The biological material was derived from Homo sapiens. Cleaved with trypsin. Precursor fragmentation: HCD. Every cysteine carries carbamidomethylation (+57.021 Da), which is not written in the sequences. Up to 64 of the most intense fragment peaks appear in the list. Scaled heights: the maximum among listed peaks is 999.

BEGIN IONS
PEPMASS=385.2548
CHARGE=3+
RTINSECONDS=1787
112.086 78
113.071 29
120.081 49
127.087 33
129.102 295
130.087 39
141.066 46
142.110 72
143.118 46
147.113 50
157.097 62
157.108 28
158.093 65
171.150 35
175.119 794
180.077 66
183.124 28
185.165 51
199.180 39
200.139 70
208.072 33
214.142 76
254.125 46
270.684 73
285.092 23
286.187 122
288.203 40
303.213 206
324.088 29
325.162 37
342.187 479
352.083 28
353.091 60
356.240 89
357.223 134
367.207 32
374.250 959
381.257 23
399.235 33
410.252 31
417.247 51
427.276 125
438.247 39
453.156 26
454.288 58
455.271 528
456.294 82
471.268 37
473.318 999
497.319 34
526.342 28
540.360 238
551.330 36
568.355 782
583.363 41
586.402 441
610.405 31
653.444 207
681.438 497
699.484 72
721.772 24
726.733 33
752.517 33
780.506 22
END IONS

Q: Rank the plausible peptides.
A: ANRILLVAKR
Estimated probability: 99%

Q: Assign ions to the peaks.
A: {"R-NH3 immonium": 112.086, "y1-H2O+": 157.108, "a2+": 158.093, "y1+": 175.119, "int AK": 200.139, "y2-NH3+": 286.187, "y2+": 303.213, "b3-NH3+": 325.162, "b3+": 342.187, "y3-H2O+": 356.240, "y3-NH3+": 357.223, "y3+": 374.250, "a4+": 427.276, "b4-NH3+": 438.247, "b4+": 455.271, "y4-NH3+": 456.294, "y4+": 473.318, "int NRIL": 497.319, "a5+": 540.360, "b5-NH3+": 551.330, "b5+": 568.355, "y5+": 586.402, "a6+": 653.444, "b6+": 681.438, "y6+": 699.484, "a7+": 752.517, "b7+": 780.506}

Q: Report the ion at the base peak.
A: That peak, m/z 473.318, is y4+: the last 4 residues (VAKR), charge 1+.

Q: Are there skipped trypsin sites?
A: 2 altogether: after R3 and K9.

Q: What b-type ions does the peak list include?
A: b3, b4, b5, b6 and b7.